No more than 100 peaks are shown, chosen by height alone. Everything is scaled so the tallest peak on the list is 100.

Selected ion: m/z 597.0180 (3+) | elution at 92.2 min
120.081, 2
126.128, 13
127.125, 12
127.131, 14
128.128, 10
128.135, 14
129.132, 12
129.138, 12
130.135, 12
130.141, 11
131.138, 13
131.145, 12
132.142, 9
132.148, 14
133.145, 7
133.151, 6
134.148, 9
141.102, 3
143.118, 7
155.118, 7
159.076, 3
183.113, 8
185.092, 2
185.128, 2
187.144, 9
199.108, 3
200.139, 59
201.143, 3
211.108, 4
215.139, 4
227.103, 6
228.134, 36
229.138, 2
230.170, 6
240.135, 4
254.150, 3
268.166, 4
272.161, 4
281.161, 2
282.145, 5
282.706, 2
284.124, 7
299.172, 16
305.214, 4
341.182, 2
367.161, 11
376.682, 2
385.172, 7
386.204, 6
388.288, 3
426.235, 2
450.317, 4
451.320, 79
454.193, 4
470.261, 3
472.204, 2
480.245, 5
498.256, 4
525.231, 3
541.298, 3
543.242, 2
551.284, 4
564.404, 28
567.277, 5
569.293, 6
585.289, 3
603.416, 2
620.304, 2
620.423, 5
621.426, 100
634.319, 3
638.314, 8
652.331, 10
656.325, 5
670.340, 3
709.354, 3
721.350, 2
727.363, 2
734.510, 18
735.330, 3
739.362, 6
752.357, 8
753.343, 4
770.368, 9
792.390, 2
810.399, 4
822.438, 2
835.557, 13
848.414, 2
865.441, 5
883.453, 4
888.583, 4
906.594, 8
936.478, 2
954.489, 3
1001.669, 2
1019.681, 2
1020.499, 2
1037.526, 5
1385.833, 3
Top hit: NLASPEGTLATLGLK(tmtpro)
P(correct): 0.99
Elemental formula: C73[13C]7H138N18[15N]2O25
Theoretical neutral mass: 1788.0318 Da
Error: +0.2 ppm
Intensity explained: 81%
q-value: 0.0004
Protein: Dmx-like 2 (Dmxl2, F1M3W5)
Protein positions: 1855-1869
Observed mass: 1788.032 Da
Residues the ladder does not order: N1-L2, P5-T8
Marked peaks: 126.128 reporter, 127.125 reporter, 127.131 reporter, 128.128 reporter, 128.135 reporter, 129.132 reporter, 129.138 reporter, 130.135 reporter, 130.141 reporter, 131.138 reporter, 131.145 reporter, 132.142 reporter, 132.148 reporter, 133.145 reporter, 133.151 reporter, 134.148 reporter, 159.076 AS internal, 185.092 SP internal, 185.128 LA internal, 187.144 TL-CO internal, 199.108 PE-CO internal, 200.139 a2, 201.143 a2 isotope, 211.108 b2-NH3, 215.139 TL internal, 227.103 PE internal, 228.134 b2, 229.138 b2 isotope, 254.150 LAS-H2O internal, 272.161 LAS internal, 281.161 b3-H2O, 282.145 b3-NH3, 282.706 y2 2+, 284.124 PEG internal, 299.172 b3, 305.214 cleaved tag, 385.172 ASPE internal, 386.204 b4, 451.320 y1, 498.256 PEGTL internal, 564.404 y2, 569.293 PEGTLA internal, 603.416 y3-H2O, 621.426 y3, 734.510 y4, 752.357 b8-H2O, 753.343 b8-NH3, 770.368 b8, 835.557 y5, 865.441 b9-H2O, 883.453 b9, 888.583 y6-H2O, 906.594 y6, 936.478 b10-H2O, 954.489 b10, 1001.669 y7-H2O, 1019.681 y7, 1037.526 b11-H2O, 1385.833 y11-H2O

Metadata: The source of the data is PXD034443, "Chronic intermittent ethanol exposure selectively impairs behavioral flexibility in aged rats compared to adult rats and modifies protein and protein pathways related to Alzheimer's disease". organism=Rattus norvegicus. Sample details: material: hippocampus; time: young adult (8 weeks old at start); tmt mix: ethanol gavage and water gavage rats; fraction: 5. Enzyme: trypsin. The mass spectrometer used for acquisition was Q Exactive HF.